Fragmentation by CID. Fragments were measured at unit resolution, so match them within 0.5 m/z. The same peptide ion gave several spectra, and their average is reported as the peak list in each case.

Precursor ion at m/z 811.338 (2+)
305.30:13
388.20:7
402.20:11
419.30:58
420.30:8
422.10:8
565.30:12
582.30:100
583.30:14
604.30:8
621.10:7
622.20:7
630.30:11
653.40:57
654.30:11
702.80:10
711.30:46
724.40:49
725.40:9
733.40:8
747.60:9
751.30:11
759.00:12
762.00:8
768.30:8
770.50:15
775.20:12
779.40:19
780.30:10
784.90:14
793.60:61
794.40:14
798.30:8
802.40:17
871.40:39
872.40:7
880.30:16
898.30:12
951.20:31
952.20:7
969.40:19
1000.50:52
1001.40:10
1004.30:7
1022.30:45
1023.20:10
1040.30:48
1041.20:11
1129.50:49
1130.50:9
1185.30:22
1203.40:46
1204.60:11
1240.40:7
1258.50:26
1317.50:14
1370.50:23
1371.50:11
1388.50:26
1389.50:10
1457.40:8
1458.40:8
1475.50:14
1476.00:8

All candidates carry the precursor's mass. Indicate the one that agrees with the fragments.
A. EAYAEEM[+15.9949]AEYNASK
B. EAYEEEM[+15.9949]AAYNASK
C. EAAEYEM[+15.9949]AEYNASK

Select B (EAYEEEM[+15.9949]AAYNASK). Number of matched b and y ions: 10 for A, 20 for B and 9 for C.

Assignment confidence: 0.99
Identified fragments: 305.30 -> y3 | 402.20 -> y4-NH3 | 419.30 -> y4 | 420.30 -> y4 iso1 | 565.30 -> y5-NH3 or y10^2 | 582.30 -> y5 | 583.30 -> y5 iso1 | 604.30 -> b5-H2O | 622.20 -> b5 | 653.40 -> y6 | 654.30 -> y6 iso1 | 711.30 -> y12^2 | 724.40 -> y7 | 725.40 -> y7 iso1 | 733.40 -> b6-H2O | 751.30 -> b6 | 802.40 -> precursor-H2O^2 | 871.40 -> y8 | 872.40 -> y8 iso1 | 880.30 -> b7-H2O | 898.30 -> b7 | 969.40 -> b8 | 1000.50 -> y9 | 1001.40 -> y9 iso1 | 1022.30 -> b9-H2O | 1023.20 -> b9-H2O iso1 | 1040.30 -> b9 | 1041.20 -> b9 iso1 | 1129.50 -> y10 | 1130.50 -> y10 iso1 | 1203.40 -> b10 | 1204.60 -> b10 iso1 | 1240.40 -> y11-H2O | 1258.50 -> y11 | 1317.50 -> b11 | 1370.50 -> b12-H2O | 1388.50 -> b12 | 1389.50 -> b12 iso1 | 1475.50 -> b13